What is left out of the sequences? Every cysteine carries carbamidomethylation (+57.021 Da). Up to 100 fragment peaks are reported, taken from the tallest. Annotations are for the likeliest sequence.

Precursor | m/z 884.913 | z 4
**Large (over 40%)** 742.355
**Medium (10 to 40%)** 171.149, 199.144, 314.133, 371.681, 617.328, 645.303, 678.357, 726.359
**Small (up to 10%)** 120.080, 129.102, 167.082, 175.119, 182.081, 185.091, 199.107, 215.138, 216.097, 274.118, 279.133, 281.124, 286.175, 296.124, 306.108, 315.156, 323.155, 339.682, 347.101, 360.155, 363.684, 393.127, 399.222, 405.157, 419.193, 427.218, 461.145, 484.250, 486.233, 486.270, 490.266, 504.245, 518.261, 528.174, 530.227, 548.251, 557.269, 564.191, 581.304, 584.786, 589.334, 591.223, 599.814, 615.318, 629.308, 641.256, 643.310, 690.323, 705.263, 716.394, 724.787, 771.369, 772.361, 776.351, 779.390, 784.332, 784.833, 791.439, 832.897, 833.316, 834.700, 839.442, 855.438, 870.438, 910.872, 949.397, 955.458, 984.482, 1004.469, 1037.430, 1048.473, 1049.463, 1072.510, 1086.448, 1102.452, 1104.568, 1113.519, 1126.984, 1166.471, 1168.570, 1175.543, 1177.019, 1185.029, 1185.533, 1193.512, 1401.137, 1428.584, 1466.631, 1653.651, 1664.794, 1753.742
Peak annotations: {"742.355": "y6", "371.681": "y6++", "678.357": "y6-CH4SO", "171.149": "a2", "199.144": "b2", "645.303": "y5", "314.133": "int(PSE)", "617.328": "b5", "296.124": "int(PSE-H2O)", "855.438": "y7", "518.261": "int(VSW(diox)L)", "427.218": "int(PSEL)", "832.897": "b16++", "419.193": "int(SW(diox)L)", "167.082": "int(PS-H2O)", "1168.570": "y10", "323.155": "y5++", "705.263": "int(PFCADN)", "286.175": "b3", "716.394": "b6", "175.119": "y1", "984.482": "y8", "504.245": "b4", "306.108": "int(SW(diox))", "591.223": "int(PFCAD)", "584.786": "y10++", "120.080": "Imm-F", "1664.794": "b16", "589.334": "a5", "548.251": "y4", "1185.533": "b22++ 13C", "791.439": "y7-CH4SO", "185.091": "int(PS)", "581.304": "y5-CH4SO", "339.682": "y6-CH4SO++", "484.250": "y4-CH4SO", "690.323": "y12-H2O++", "1104.568": "y10-CH4SO", "347.101": "int(CAD)", "1185.029": "b22++", "461.145": "int(CADN)", "486.233": "b4-H2O", "405.157": "int(PFC)"}
Match: VVSW(diox)LVSAEGSHPDPAPFCADNPSELPPPM(ox)ER (40%) or none of these (60%)

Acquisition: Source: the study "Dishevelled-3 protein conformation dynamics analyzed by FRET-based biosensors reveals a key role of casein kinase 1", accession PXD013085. The specimen is from Homo sapiens. Experimental condition: strain: HEK293; material: immunoprecipitated FLAG-DVL3 gel band from cells; genotype: FLAG-DVL3 overexpression; extract: TiO2 phosphopeptide enrichment; method: nanoLC-MS/MS DDA HCD, 65 min gradient. Protease used: trypsin. Dissociation method: HCD.